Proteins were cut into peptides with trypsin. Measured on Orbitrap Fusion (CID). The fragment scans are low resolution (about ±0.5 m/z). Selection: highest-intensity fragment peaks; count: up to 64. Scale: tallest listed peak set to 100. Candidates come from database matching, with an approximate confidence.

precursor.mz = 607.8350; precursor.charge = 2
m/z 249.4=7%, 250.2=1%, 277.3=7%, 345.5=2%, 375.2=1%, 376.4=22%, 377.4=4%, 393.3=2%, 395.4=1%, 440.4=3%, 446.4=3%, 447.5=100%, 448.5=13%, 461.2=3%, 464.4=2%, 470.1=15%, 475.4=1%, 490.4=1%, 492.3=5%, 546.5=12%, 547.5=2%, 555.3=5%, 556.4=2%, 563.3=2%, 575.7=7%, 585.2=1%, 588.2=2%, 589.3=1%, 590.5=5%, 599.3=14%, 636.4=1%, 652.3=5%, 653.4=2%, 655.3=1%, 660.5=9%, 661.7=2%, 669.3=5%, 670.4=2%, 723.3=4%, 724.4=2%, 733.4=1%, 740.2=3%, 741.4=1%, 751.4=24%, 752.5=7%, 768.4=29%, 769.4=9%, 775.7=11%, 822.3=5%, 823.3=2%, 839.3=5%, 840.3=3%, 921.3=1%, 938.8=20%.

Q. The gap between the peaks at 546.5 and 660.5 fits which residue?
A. Here the gap is 114.0, a match for asparagine (N) with its residue mass of 114.0.

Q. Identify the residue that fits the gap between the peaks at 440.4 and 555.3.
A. The two peaks differ by 114.9; this matches aspartate (D), residue mass 115.0.

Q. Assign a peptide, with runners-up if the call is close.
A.
  YIYDNVAK[TMT6plex], probability 0.99

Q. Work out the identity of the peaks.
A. 249.4: a2, 277.3: b2, 376.4: y1, 377.4: y1 13C, 440.4: b3, 447.5: y2, 448.5: y2 13C, 470.1: y6++, 546.5: y3, 547.5: y3 13C, 555.3: b4, 556.4: b4 13C, 599.3: prec-H2O++, 652.3: b5-NH3, 653.4: b5-NH3 13C, 660.5: y4, 661.7: y4 13C, 669.3: b5, 670.4: b5 13C, 751.4: b6-NH3, 752.5: b6-NH3 13C, 768.4: b6, 769.4: b6 13C, 775.7: y5, 822.3: b7-NH3, 823.3: b7-NH3 13C, 839.3: b7, 840.3: b7 13C, 938.8: y6

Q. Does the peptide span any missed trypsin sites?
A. Count: 0.

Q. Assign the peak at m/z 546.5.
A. m/z 546.5 is y3: the last 3 residues (VAK), charge 1+.